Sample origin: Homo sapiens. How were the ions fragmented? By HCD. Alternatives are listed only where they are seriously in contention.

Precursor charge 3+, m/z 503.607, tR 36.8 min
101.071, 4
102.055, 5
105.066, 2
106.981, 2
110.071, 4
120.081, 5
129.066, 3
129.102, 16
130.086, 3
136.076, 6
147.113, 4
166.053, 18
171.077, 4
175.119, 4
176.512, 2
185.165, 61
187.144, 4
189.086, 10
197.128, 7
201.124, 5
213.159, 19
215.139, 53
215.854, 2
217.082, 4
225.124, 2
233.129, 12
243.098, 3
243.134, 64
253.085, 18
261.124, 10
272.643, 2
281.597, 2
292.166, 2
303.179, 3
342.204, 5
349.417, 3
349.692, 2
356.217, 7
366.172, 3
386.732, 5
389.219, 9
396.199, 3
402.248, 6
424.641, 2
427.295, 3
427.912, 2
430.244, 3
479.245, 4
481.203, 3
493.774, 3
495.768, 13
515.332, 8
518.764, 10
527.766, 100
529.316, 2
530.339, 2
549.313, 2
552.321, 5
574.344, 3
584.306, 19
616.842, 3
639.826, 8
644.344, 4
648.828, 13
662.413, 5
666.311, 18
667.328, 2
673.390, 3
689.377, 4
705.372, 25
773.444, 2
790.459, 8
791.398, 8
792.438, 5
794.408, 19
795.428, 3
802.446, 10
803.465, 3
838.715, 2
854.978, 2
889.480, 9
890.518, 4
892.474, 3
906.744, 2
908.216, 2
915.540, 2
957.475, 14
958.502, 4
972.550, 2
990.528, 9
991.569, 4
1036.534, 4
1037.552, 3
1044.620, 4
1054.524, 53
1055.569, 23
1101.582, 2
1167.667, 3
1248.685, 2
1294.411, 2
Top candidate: VLEIPYKGKDLSM[+15.9949]
How sure: 99%
Mods: oxidation on M13; Molecular formula: C68H113N15O21S; Share of listed intensity explained: 69%
Fragment assignments:
E immonium: 102.055
Y immonium: 136.076
y1: 166.053
a2: 185.165
y2-CH4SO: 189.086
int LS: 201.124
b2: 213.159
int LE-CO: 215.139
int LE-H2O: 225.124
int PY-CO: 233.129
int LE: 243.134
y2: 253.085
int PY: 261.124
int YK: 292.166
b3: 342.204
int LEI: 356.217
y3: 366.172
int PYK: 389.219
y8²⁺: 479.245
y4: 481.203
y9-CH4SO²⁺: 495.768
y9-H2O²⁺: 518.764
y9²⁺: 527.766
y10²⁺: 584.306
y11-H2O²⁺: 639.826
y11²⁺: 648.828
y6: 666.311
y12²⁺: 705.372
y7: 794.408
y8: 957.475
y9-CH4SO: 990.528
y9: 1054.524